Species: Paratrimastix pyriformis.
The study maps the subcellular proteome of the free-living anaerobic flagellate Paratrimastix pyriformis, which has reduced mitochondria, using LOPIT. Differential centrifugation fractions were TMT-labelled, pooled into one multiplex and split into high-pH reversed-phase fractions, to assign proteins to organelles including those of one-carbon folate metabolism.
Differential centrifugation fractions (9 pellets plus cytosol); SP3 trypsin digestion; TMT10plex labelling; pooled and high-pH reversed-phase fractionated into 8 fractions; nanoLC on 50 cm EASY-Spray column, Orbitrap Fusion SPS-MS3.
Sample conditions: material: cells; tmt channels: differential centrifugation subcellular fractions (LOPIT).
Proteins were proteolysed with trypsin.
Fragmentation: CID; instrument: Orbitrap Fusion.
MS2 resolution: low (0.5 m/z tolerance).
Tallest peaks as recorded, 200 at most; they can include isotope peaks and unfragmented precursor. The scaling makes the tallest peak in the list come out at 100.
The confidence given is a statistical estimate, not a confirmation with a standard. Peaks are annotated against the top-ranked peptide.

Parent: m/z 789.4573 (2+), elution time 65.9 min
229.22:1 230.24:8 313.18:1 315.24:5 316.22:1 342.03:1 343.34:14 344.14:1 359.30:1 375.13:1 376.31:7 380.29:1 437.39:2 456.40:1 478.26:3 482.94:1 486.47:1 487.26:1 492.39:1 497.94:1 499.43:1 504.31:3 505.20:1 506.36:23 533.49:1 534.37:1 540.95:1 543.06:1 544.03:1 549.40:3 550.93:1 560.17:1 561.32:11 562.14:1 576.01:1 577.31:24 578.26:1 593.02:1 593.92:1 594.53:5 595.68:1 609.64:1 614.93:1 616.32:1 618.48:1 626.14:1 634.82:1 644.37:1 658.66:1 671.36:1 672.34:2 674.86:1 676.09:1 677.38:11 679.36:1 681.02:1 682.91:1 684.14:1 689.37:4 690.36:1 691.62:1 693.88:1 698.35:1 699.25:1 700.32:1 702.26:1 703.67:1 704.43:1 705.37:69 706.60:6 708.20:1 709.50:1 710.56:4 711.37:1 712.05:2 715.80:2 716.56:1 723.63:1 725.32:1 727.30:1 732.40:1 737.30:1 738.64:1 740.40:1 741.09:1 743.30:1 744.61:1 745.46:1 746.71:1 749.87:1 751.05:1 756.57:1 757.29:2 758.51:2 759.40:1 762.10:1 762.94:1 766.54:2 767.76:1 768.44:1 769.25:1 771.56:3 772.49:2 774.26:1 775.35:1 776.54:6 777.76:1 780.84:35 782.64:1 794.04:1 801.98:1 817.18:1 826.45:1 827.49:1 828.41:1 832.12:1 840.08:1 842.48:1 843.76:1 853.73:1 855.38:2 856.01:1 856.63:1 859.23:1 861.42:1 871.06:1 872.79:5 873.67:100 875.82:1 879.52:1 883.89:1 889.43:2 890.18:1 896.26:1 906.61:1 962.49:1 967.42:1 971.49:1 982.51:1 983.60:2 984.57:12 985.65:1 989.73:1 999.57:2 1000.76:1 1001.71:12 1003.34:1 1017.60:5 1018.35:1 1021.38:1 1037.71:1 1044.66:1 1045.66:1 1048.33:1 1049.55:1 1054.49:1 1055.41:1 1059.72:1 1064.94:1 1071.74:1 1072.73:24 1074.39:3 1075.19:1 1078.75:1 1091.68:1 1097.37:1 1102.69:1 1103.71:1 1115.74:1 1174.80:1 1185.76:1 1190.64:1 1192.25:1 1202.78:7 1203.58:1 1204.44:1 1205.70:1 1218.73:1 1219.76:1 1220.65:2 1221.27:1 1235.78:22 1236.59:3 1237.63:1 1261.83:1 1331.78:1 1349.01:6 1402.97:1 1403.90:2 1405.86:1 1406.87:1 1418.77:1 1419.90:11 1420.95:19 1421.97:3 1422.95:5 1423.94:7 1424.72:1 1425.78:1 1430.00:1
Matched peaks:
376.31	y1 +K[TMT6plex]
504.31	y2 +Q
561.32	y3 +G
689.37	y4 +Q
776.54	y5 +S
873.67	y6 +P
1001.71	y7 +Q
1072.73	y8 +A
1235.78	y9 +Y
343.34	b1 +[TMT6plex]-L
506.36	b2 +Y
577.31	b3 +A
705.37	b4 +Q
1017.60	b7 +PSQ
1202.78	b9 +GQ
758.51	y5-H2O
983.60	y7-H2O
984.57	y7-NH3
315.24	a1
478.26	a2
549.40	a3
677.38	a4
780.84	prec-H2O^2
505.20	y2 M+1
562.14	y3 M+1
578.26	b3 M+1
690.36	y4 M+1
759.40	y5-H2O M+1
985.65	y7-NH3 M+1
1203.58	b9 M+1
1236.59	y9 M+1
Putative peptide: [TMT6plex]-LYAQPSQGQK[TMT6plex] (0.99)
PTMs: a TMT 6/10/11-plex tag on the N-terminus and a TMT 6/10/11-plex tag on K10 | Calculated monoisotopic mass: 1576.8979 Da | Explained intensity: 68% | Cleavages seen: 9 of 9 | Source protein: Guanylate-binding protein 2 (PAPYR_4649, A0ABQ8ULM7) | Position in protein: 166-175 | Neutral mass: 1576.900 Da | Residues the ladder does not order: none